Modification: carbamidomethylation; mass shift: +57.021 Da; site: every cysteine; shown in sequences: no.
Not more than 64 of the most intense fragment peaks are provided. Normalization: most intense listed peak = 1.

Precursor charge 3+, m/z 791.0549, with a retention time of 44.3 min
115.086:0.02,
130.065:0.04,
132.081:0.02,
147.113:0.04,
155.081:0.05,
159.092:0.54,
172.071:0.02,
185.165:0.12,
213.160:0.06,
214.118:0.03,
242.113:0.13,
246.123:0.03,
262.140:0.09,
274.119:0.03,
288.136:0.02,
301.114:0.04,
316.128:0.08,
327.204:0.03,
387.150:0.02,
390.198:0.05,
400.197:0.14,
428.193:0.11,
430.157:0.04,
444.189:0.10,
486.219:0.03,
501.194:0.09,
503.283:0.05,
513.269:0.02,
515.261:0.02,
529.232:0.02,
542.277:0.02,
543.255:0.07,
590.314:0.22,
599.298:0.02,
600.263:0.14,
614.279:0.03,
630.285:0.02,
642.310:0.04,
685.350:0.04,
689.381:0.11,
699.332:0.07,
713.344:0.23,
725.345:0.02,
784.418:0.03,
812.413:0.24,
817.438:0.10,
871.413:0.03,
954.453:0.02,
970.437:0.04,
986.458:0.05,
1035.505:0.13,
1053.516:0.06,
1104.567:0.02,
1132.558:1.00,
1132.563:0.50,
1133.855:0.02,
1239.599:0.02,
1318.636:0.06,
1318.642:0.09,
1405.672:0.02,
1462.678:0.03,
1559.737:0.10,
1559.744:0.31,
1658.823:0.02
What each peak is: 147.113 y1, 262.140 y2, 390.198 y3, 503.283 y4, 590.314 y5, 689.381 y6, 817.438 y7, 1035.505 y8, 1132.563 y9, 1318.642 y10, 1405.672 y11, 1559.744 y13, 1658.823 y14, 213.160 b2, 327.204 b3, 513.269 b5, 642.310 b6, 713.344 b7, 812.413 b8, 1053.516 b11, 1239.599 b12, 185.165 a2, 685.350 a7, 784.418 a8, 155.081 internal PG, 172.071 internal NG, 214.118 internal VN, 242.113 internal PGS, 246.123 internal SW-CO, 274.119 internal SW, 288.136 internal PW[Dioxidation]-CO, 301.114 internal NGE, 316.128 internal PW[Dioxidation], 387.150 internal GEEA, 428.193 internal PGSW, 430.157 internal NGEE, 444.189 internal PW[Dioxidation]Q, 543.255 internal PW[Dioxidation]QV, 630.285 internal PW[Dioxidation]QVS, 159.092 W immonium
Best match: IVNGEEAVPGSWPW[Dioxidation]QVSLQDK (90%)
Monoisotopic mass: 2370.1492 Da
Cleavages seen: 17 of 20
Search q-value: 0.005
Residues whose order the peaks leave open: I1-V2, G4-E5, P9-G10

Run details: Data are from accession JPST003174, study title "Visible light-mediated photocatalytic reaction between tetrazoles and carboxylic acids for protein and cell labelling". Enzymatic digestion was performed using trypsin. Ions fragmented via HCD.